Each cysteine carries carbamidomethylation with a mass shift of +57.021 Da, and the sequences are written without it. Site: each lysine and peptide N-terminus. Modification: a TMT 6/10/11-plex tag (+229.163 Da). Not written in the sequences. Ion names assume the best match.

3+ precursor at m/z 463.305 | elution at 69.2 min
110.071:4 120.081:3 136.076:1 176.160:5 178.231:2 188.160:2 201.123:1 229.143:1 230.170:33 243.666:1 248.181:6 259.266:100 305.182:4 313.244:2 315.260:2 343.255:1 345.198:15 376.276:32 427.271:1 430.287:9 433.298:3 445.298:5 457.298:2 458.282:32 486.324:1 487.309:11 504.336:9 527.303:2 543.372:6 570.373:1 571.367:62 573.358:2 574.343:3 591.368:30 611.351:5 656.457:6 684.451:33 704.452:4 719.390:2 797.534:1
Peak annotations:
- y_1 +K, 376.276
- y_2 +Q, 504.336
- y_3 +S, 591.368
- y_4 +I, 704.452
- b_1 +D, 345.198
- b_2 +I, 458.282
- b_3 +L, 571.367
- b_4 +L, 684.451
- b_5 +I, 797.534
- y_2-18, 486.324
- y_2-17, 487.309
- y_3-18, 573.358
- y_3-17, 574.343
- a_2, 430.287
- a_3, 543.372
- a_4, 656.457
- precursor-18^3, 457.298
- int(IS), 201.123
- whole tag, 230.170
Rank 1: DILLISQK
Certainty: near certain, 99%
Runners-up: none found
Mods: only the fixed ones
Matched intensity: 65%
Cleavages seen: 7 of 7
Protein: Glucose-1-phosphate thymidylyltransferase (rmlA, P39629)
Order not shown by the fragments: none

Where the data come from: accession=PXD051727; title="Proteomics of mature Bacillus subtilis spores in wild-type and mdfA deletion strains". Sampled organism(s): Bacillus subtilis PY79. Sample details: strain: PY79; material: mature spores; extract: high pH reversed-phase peptide fraction; fraction: 6. Peptides were produced with trypsin as the protease. What were the spectra measured on? Orbitrap Fusion.